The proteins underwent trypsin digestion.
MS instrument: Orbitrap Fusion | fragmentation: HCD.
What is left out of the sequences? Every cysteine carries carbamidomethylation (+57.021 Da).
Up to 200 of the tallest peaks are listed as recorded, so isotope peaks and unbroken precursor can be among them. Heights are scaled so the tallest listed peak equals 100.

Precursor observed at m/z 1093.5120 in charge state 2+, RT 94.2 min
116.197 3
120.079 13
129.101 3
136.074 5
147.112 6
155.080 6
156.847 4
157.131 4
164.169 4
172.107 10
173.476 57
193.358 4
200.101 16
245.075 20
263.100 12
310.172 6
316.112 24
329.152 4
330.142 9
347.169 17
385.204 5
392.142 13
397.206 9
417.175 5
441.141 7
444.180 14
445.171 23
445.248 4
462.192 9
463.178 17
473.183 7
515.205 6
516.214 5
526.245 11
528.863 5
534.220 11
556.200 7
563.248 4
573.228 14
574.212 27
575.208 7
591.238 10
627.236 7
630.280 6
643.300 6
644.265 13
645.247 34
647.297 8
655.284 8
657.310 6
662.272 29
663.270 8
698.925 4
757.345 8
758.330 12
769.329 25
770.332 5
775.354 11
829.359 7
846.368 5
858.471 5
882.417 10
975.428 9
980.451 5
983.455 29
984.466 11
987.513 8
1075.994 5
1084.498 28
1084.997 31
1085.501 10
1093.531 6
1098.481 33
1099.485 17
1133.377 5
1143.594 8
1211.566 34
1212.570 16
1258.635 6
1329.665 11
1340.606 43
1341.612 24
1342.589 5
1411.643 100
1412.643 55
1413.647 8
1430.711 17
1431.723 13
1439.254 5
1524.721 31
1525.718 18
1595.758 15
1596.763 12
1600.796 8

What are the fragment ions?
147.112 y1, 310.172 y2, 397.206 y3, 526.245 y4, 655.284 y5, 769.329 y6, 882.417 y7, 983.455 y8, 1098.481 y9, 1211.566 y10, 1340.606 y11, 1411.643 y12, 1524.721 y13, 1595.758 y14, 200.101 b2, 347.169 b3, 462.192 b4, 591.238 b5, 662.272 b6, 775.354 b7, 975.428 b9, 129.101 y1-H2O, 329.152 b3-H2O, 330.142 b3-NH3, 444.180 b4-H2O, 445.171 b4-NH3, 573.228 b5-H2O, 574.212 b5-NH3, 644.265 b6-H2O, 645.247 b6-NH3, 757.345 b7-H2O, 758.330 b7-NH3, 829.359 b8-NH3, 172.107 a2, 1084.498 parent-H2O 2+, 245.075 internal DE, 263.100 internal FD, 316.112 internal DEA, 385.204 internal EAIA, 392.142 internal FDE, 463.178 internal AFDE, 120.079 imm(F), 136.074 imm(Y), 663.270 b6 isotope, 770.332 y6 isotope, 984.466 y8 isotope, 1084.997 parent-H2O 2+ isotope, 1085.501 parent-H2O 2+ 2nd isotope, 1099.485 y9 isotope, 1212.570 y10 isotope, 1341.612 y11 isotope, 1412.643 y12 isotope, 1413.647 y12 2nd isotope, 1525.718 y13 isotope, 1596.763 y14 isotope

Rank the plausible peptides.
QAFDEAIAELDTLNEESYK - 0.99

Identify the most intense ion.
m/z 1411.643 is labelled y12, which refers to the last 12 residues (AELDTLNEESYK), charge 1+.

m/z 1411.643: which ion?
The ion y12 accounts for m/z 1411.643: the last 12 residues (AELDTLNEESYK), charge 1+.

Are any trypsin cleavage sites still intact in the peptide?
Zero missed sites.